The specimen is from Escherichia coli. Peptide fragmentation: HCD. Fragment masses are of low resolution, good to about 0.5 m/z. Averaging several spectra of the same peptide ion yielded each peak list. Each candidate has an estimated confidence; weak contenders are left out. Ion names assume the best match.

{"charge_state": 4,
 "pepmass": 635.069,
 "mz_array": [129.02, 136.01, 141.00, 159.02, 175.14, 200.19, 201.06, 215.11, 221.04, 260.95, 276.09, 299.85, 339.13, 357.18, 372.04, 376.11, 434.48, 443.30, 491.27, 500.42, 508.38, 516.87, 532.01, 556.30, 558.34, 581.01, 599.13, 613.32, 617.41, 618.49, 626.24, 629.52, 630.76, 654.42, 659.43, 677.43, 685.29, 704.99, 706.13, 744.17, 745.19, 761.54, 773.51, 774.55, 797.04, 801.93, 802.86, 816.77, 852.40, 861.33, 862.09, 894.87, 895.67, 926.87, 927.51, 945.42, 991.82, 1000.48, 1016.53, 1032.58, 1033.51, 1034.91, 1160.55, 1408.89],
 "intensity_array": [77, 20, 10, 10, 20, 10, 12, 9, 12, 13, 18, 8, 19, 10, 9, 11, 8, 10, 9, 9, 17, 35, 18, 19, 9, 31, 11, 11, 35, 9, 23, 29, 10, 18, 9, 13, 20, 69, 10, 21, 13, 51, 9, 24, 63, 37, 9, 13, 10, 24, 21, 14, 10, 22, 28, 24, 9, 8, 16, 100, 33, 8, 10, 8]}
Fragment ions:
  175.14 y1
  491.27 y4
  677.43 y5
  339.13 y5++
  1032.58 y8
  516.87 y8++
  1160.55 y9
  581.01 y9++
  654.42 y10++
  704.99 y11++
  761.54 y12++
  797.04 y13++
  861.33 y14++
  926.87 y15++
  991.82 y16++
  200.19 b2
  443.30 b4
  556.30 b5
  685.29 b6
  945.42 b8
  1016.53 b9
  801.93 b14++
  659.43 y5-H2O
  852.40 y14-H2O++
  159.02 immonium W
  1033.51 y8 13C
Ranked matches:
1. AKQDLEMEALTFKPEEWGMKR: near certain
PTMs: none
Chemical formula: C112H177N29O34S2
Calculated mass: 2536.2454 Da
Matched intensity: 54%
Source protein: NADH-quinone oxidoreductase subunit C/D (nuoC, P33599)
Location: 184-204
Organism: Escherichia coli
Order not fixed by the main ion series: A1-K2, Q3-D4, G18-K20